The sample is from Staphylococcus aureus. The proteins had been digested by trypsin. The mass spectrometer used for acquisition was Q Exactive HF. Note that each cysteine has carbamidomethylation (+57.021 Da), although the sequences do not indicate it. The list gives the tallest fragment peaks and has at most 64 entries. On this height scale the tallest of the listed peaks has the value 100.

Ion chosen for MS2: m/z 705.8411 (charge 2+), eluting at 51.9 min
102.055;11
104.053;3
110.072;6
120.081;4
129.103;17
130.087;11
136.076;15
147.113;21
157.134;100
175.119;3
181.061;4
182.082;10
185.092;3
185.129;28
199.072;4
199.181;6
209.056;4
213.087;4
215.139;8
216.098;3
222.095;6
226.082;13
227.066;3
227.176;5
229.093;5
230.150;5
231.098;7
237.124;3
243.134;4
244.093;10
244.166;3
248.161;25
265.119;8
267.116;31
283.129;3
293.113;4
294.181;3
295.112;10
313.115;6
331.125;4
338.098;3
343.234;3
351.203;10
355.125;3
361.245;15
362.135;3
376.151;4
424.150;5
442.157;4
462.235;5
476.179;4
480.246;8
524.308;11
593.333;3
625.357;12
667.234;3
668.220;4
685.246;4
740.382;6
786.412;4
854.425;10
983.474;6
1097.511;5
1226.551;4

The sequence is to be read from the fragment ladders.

With m/z 705.8411 and charge 2+, the precursor has a neutral mass of 1409.668 Da.

y ladder (C-terminus first), start = water + proton (19.018):
y1 147.113: +128.095 = K
y2 248.161: +101.048 = T
y3 361.245: +113.084 = L/I
y4 524.308: +163.063 = Y
y5 625.357: +101.049 = T
y6 740.382: +115.025 = D
y7 854.425: +114.043 = N
y8 983.474: +129.049 = E
y9 1097.511: +114.037 = N
y10 1226.551: +129.040 = E
From the last y ion up to MH+: 184.12 = possibly A + L/I (order not shown)

These steps get as far as <184.12>ENENDTYLTK, leaving the gaps open. Leu and Ile weigh the same, so both are written L.

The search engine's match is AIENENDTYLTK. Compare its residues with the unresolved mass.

- AI: calculated 184.121, observed 184.12
Whole peptide: calculated 1409.667 Da, measured 1409.668.

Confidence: high
Fragment matches:
ion	m/z
y_1+	147.113
y_2+	248.161
y_3+	361.245
y_4+	524.308
y_5+	625.357
y_6+	740.382
y_7+	854.425
y_8+	983.474
y_9+	1097.511
y_10+	1226.551
b_2+	185.129
y_1-H2O+	129.103
y_1-NH3+	130.087
y_2-H2O+	230.150
y_3-H2O+	343.234
a_2+	157.134
LT internal	215.139
EN-CO internal	216.098
EN-H2O internal	226.082
TY-CO internal	237.124
IE internal	243.134
EN internal	244.093
TY internal	265.119
NDT-H2O internal	313.115
NDT internal	331.125
imm(E)	102.055
imm(Y)	136.076